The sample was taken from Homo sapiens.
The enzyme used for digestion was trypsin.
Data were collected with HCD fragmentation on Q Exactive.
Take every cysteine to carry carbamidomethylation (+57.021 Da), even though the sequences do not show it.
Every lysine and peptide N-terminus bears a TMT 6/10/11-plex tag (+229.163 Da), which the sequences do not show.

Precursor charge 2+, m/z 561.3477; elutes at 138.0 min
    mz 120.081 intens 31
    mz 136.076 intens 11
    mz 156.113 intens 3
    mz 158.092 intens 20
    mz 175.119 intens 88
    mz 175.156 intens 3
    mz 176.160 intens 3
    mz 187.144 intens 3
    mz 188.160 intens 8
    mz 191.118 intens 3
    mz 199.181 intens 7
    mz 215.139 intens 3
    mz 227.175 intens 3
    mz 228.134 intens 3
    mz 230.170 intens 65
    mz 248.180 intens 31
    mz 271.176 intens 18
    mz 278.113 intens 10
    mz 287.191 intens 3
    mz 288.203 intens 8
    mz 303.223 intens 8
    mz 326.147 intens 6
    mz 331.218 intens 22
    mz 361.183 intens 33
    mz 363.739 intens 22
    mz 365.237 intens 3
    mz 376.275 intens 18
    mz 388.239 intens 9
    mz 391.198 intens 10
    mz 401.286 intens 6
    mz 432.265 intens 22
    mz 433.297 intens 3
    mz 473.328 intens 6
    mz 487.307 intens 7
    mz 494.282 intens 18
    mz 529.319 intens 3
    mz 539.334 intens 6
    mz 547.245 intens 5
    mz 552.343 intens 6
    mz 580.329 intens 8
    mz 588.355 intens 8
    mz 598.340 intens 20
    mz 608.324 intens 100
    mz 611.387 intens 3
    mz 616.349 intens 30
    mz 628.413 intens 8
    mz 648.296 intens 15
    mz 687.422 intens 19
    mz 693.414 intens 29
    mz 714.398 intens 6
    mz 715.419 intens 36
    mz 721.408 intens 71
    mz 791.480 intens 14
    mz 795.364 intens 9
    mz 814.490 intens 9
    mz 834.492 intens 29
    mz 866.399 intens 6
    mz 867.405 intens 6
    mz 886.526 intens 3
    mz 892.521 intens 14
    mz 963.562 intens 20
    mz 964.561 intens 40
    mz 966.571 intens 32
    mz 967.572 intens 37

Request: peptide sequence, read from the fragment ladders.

The precursor appears at m/z 561.3477 with charge 2+; its neutral mass is 1120.681 Da.

y series, reading in from the C-terminus, initial value water plus a proton (19.018):
y1 175.119: +156.101 = R
y2 288.203: +113.084 = L/I
y3 401.286: +113.083 = L/I
y5 628.413: +227.127 = possibly A + R, or L/I + N, or Q + V
y6 791.480: +163.067 = Y
Remainder from the last y ion to MH+: 330.21 = T with the terminal +229.16

The b series is read from the N-terminus and starts from a proton (1.007):
b1 331.218: +330.211 = T with the terminal +229.16
b2 494.282: +163.064 = Y
b3 608.324: +114.042 = N
b4 721.408: +113.084 = L/I
b5 834.492: +113.084 = L/I
Subtracting water and the last b ion from MH+: 269.19 = possibly L/I + R

Peptide matched to the spectrum: TYNIILR, computed mass 1120.681 Da. The masses do not tell L from I, so that choice is not read from the ladders.

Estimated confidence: 0.99
Matched peaks: [(175.119, "y1+"), (288.203, "y2+"), (401.286, "y3+"), (628.413, "y5+"), (791.480, "y6+"), (331.218, "b1+"), (494.282, "b2+"), (608.324, "b3+"), (721.408, "b4+"), (834.492, "b5+"), (158.092, "y1-NH3+"), (271.176, "y2-NH3+"), (611.387, "y5-NH3+"), (303.223, "a1+"), (580.329, "a3+"), (693.414, "a4+"), (552.343, "precursor-H2O++"), (391.198, "internal-YNI"), (136.076, "imm(Y)"), (230.170, "tag ion")]